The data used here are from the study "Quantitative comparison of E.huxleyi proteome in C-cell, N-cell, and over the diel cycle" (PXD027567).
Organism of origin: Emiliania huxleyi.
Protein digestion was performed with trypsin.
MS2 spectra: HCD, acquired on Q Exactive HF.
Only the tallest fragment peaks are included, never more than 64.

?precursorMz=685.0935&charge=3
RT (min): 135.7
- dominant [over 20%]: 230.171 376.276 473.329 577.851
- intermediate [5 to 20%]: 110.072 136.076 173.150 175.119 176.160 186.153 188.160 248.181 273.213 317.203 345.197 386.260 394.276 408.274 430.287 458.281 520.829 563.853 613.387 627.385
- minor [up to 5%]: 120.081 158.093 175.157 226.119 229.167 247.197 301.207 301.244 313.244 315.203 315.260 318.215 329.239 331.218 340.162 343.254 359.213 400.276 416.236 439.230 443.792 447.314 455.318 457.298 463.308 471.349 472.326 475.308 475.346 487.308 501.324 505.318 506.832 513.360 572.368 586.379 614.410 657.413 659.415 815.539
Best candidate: [+229.1629]-DLK[+229.1629]PQNVLVDPK[+229.1629] [high]
Modifications: a TMT 6/10/11-plex tag on the N-terminus, a TMT 6/10/11-plex tag on K3 and a TMT 6/10/11-plex tag on K12; From protein: cyclin-dependent kinase (EMIHUDRAFT_433442, R1DVY1); Position in protein: 135-146; Observed mass: 2052.259 Da; Stretches of unproven order: P4-Q5, L8-D10
Ion assignments: {"internal PQ": 226.119, "whole tag": 230.171, "a1": 317.203, "internal PQN": 340.162, "b1": 345.197, "y1": 376.276, "b3^2": 408.274, "a2": 430.287, "internal PQNV": 439.230, "y2-18": 455.318, "b2": 458.281, "internal LK[+229.1629]": 471.349, "y2": 473.329, "b5^2": 520.829, "b6^2": 577.851, "b7^2": 627.385, "b3": 815.539}